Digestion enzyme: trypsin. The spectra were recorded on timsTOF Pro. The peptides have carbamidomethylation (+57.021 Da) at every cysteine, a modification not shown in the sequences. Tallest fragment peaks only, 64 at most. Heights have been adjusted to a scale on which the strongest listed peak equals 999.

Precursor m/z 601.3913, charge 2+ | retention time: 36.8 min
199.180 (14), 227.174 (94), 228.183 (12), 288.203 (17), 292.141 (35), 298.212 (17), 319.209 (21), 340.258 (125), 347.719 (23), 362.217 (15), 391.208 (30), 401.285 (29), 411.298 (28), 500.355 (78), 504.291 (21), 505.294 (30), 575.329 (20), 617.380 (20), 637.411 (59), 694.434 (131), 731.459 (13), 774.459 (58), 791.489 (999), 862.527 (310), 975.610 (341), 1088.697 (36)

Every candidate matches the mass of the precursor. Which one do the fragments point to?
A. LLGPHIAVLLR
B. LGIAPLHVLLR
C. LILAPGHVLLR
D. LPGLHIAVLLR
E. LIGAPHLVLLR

Answer: C, LILAPGHVLLR.

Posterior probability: 99%
Annotated peaks: 199.180 -> a2, 227.174 -> b2, 288.203 -> y2, 292.141 -> internal PGH, 298.212 -> internal ILA, 319.209 -> y5++, 340.258 -> b3, 347.719 -> y6++, 391.208 -> internal PGHV, 401.285 -> y3, 411.298 -> b4, 500.355 -> y4, 504.291 -> internal PGHVL, 617.380 -> internal PGHVLL, 637.411 -> y5, 694.434 -> y6, 774.459 -> y7-NH3, 791.489 -> y7, 862.527 -> y8, 975.610 -> y9, 1088.697 -> y10